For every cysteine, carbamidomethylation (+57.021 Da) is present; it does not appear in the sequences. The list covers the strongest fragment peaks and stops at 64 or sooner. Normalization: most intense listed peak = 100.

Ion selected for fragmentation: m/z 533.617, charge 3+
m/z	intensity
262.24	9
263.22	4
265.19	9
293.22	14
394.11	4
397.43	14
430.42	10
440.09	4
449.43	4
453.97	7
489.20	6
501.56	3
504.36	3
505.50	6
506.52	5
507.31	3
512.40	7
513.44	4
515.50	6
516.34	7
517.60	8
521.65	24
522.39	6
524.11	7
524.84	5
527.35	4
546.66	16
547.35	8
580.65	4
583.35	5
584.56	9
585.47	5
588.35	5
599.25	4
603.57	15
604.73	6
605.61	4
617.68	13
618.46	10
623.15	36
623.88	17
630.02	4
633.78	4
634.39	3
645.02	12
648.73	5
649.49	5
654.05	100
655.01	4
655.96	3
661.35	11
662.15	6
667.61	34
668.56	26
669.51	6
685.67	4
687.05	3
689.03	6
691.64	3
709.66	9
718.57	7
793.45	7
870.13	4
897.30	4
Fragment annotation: 512.40: y4 | 583.35: y5 +A | 793.45: y7 +PL | 397.43: y7++ | 546.66: y9++ +WL | 603.57: y10++ +L | 654.05: y11++ +T | 718.57: y12++ +E | 293.22: b2 +YE | 394.11: b3 +T | 265.19: a2 or y7+++
Ranked matches:
* YETLWLPLAAEHR, probability 99%
Chemical formula: C75H111N19O20; Monoisotopic mass: 1597.8253 Da; Explained intensity: 32%; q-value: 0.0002; Precursor neutral mass: 1597.829 Da

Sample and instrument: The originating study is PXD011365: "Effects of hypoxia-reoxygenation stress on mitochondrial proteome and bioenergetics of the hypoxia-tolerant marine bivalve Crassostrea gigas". Source species: Magallana gigas. The sample: material: gill mitochondria; extract: phosphoprotein-enriched mitochondrial proteins. Protease: trypsin. Fragment m/z values are accurate only to about 0.5.